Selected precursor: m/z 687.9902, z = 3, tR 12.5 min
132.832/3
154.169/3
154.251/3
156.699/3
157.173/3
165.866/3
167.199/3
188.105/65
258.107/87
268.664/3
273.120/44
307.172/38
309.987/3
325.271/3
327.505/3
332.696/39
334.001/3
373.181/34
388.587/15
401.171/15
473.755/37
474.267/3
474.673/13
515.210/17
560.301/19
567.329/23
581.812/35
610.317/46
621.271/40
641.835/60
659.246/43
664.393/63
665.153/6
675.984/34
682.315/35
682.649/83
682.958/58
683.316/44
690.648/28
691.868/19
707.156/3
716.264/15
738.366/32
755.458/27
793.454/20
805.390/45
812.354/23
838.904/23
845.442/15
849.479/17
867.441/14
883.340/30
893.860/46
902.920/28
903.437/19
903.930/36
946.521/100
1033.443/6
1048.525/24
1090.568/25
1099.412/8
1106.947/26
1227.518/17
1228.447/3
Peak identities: 567.329 y5, 664.393 y6, 332.696 y6(2+), 849.479 y8, 946.521 y9, 473.755 y9(2+), 1090.568 y11, 738.366 y15(2+), 902.920 y18(2+), 258.107 b2, 716.264 b6, 883.340 b8-H2O, 1099.412 b11-NH3, 682.315 precursor-NH3(3+), 273.120 int GAGS, 682.649 precursor-NH3(3+) M+1
Peptide call: QEEAEEQGAGSPGQPAHLAR
Match confidence: fairly high
Calculated monoisotopic mass: 2060.9512 Da; Precursor error: -1.2 ppm; Bonds covered: 8 of 19; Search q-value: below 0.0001; Protein match: Pleckstrin homology domain-containing family F member 1 (PLEKHF1, Q96S99); Position in protein: 217-236; Taxon: Homo sapiens; Neutral mass: 2060.949 Da

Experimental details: Sampled organism(s): Homo sapiens. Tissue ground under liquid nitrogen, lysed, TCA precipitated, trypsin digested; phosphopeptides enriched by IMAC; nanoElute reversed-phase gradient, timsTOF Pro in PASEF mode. Sample details: material: esophagogastric junction tissue. Peptides were produced with trypsin as the protease.